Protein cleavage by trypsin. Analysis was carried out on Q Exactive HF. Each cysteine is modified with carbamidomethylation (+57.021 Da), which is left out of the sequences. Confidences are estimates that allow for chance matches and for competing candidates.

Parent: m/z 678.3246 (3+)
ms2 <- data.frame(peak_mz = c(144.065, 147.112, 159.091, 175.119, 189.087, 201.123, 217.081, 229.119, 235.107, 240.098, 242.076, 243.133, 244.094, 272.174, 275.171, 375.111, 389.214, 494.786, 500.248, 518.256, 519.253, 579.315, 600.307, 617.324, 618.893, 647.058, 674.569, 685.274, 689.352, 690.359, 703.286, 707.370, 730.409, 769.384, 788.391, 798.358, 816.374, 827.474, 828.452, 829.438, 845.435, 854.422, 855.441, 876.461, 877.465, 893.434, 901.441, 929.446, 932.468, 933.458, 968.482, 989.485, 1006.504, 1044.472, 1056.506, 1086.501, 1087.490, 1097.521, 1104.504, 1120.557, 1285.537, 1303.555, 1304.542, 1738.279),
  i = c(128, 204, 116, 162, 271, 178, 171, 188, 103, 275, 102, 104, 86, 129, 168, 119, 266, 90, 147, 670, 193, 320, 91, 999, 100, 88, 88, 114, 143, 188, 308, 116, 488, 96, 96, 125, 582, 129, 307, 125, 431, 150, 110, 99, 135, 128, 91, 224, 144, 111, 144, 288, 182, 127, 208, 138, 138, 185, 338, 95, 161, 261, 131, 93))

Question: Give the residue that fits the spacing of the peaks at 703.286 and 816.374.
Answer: Gap of 113.088 observed, consistent with residue mass 113.084 for leucine or isoleucine (L/I).

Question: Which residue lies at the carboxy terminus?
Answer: Lysine, symbol K.

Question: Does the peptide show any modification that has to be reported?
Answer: No modifications to list.

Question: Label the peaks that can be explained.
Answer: 147.112 [y1+], 189.087 [a2+], 201.123 [y2-NH3+], 217.081 [b2+], 229.119 [int. LD], 243.133 [int. EL], 244.094 [int. EN], 275.171 [y3+], 375.111 [int. DGSD], 389.214 [y4+], 500.248 [y5-H2O+], 518.256 [y5+], 617.324 [y6+], 685.274 [b6-H2O+], 703.286 [b6+], 730.409 [y7+], 798.358 [b7-H2O+], 816.374 [b7+], 845.435 [y8+], 929.446 [b8+], 932.468 [y9+], 989.485 [y10+], 1044.472 [b9+], 1086.501 [y11-H2O+], 1087.490 [y11-NH3+], 1104.504 [y11+], 1285.537 [b12-H2O+], 1303.555 [b12+]

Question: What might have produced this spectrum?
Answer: DTNDKELLDGSDLVENGAK
Confidence: 0.99